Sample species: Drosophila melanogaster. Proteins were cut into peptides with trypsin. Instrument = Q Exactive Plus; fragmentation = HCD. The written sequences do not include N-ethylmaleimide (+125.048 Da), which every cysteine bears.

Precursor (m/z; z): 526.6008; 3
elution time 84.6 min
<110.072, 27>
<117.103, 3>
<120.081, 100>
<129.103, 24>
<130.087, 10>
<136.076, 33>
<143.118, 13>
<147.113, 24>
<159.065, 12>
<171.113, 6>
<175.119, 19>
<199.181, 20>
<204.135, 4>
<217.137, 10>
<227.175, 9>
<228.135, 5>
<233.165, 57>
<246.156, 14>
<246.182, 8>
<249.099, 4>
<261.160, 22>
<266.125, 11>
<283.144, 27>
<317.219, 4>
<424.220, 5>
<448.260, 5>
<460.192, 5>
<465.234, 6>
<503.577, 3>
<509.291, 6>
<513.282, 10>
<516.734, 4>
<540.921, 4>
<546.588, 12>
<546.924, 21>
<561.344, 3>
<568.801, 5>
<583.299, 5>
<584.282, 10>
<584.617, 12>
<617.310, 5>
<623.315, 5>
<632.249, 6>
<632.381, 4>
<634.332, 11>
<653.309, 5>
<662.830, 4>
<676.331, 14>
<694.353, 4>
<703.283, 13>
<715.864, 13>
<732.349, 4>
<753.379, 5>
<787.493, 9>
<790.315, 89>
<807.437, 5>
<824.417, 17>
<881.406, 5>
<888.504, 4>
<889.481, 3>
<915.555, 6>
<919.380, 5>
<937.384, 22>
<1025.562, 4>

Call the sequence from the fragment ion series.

The precursor m/z of 526.6008 at charge 3+ translates to a neutral mass of 1576.781 Da.

y ladder as read from the C-terminus, with water plus a proton (19.018) as the base:
y1 147.113: +128.095 = K
y2 246.182: +99.069 = V
y3 317.219: +71.037 = A
y4 448.260: +131.041 = M
y5 561.344: +113.084 = L/I
y6 632.381: +71.037 = A
y8 888.504: +256.123 = perhaps Q + Q
y9 1025.562: +137.058 = H
Final y -> MH+: 552.23 = a gap of unknown composition

These steps get as far as [552.23 Da]H[256.123 Da]ALMAVK, leaving the gaps open. I and L are not distinguished.

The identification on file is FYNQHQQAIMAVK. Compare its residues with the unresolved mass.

552.23: FYNQ, 552.233 by calculation
256.123: QQ, 256.117 by calculation
Calculated mass 1576.782 Da; observed 1576.781 Da.

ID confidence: 0.99
Fragment annotation: 147.113 -> y1 | 246.182 -> y2 | 317.219 -> y3 | 448.260 -> y4 | 561.344 -> y5 | 632.381 -> y6 | 888.504 -> y8 | 1025.562 -> y9 | 513.282 -> y9^2 | 634.332 -> y11^2 | 715.864 -> y12^2 | 129.103 -> y1-H2O | 130.087 -> y1-NH3 | 568.801 -> y10-NH3^2 | 283.144 -> a2 | 110.072 -> immonium H | 120.081 -> immonium F | 136.076 -> immonium Y